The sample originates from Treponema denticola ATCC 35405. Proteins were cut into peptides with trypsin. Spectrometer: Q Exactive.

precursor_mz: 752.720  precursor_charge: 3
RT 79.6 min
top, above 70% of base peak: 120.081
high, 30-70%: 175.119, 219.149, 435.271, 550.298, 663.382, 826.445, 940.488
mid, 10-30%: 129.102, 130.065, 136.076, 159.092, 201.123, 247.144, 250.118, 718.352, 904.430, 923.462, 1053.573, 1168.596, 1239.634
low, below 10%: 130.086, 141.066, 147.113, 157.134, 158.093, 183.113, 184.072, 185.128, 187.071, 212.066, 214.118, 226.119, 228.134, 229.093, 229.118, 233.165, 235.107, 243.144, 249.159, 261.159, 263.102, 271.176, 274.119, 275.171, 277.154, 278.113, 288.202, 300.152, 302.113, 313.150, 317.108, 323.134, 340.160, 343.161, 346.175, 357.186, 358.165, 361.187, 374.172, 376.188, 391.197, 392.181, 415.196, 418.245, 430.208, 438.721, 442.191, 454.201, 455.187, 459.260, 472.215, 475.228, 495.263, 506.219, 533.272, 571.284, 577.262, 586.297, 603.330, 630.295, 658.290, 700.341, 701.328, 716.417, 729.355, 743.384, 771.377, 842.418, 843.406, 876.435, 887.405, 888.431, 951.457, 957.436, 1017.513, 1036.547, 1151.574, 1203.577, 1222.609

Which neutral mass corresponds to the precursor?
Using (m/z − 1.00728) × 3, the mass is 2255.138 Da.

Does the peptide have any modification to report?
No, none to report.

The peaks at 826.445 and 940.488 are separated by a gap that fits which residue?
Gap: 114.043 | Match: asparagine (N) | Residue mass: 114.043

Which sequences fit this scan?
FVNNKDWLADLNYIDFLR [firm, 99%]

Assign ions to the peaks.
m/z 175.119: y1
m/z 288.202: y2
m/z 435.271: y3
m/z 550.298: y4
m/z 663.382: y5
m/z 826.445: y6
m/z 940.488: y7
m/z 1053.573: y8
m/z 1168.596: y9
m/z 1239.634: y10
m/z 247.144: b2
m/z 361.187: b3
m/z 475.228: b4
m/z 603.330: b5
m/z 718.352: b6
m/z 904.430: b7
m/z 1017.513: b8
m/z 1203.577: b10
m/z 158.093: y1-NH3
m/z 271.176: y2-NH3
m/z 418.245: y3-NH3
m/z 533.272: y4-NH3
m/z 923.462: y7-NH3
m/z 1036.547: y8-NH3
m/z 1151.574: y9-NH3
m/z 1222.609: y10-NH3
m/z 586.297: b5-NH3
m/z 700.341: b6-H2O
m/z 701.328: b6-NH3
m/z 887.405: b7-NH3
m/z 219.149: a2
m/z 876.435: a7
m/z 157.134: int LA-CO
m/z 185.128: int LA
m/z 187.071: int AD
m/z 201.123: int DL-CO
m/z 214.118: int VN
m/z 228.134: int LN
m/z 229.093: int NN
m/z 229.118: int DL
m/z 233.165: int FL-CO
m/z 235.107: int DF-CO
m/z 243.144: int NK
m/z 249.159: int YI-CO
m/z 250.118: int NY-CO
m/z 261.159: int FL
m/z 263.102: int DF
m/z 274.119: int DW-CO
m/z 277.154: int YI
m/z 278.113: int NY
m/z 300.152: int LAD
m/z 302.113: int DW
m/z 343.161: int DLN
m/z 357.186: int NNK
m/z 376.188: int IDF
m/z 391.197: int LNY
m/z 392.181: int YID
m/z 415.196: int DWL
m/z 430.208: int KDW
m/z 472.215: int NNKD
m/z 120.081: imm. F
m/z 136.076: imm. Y
m/z 159.092: imm. W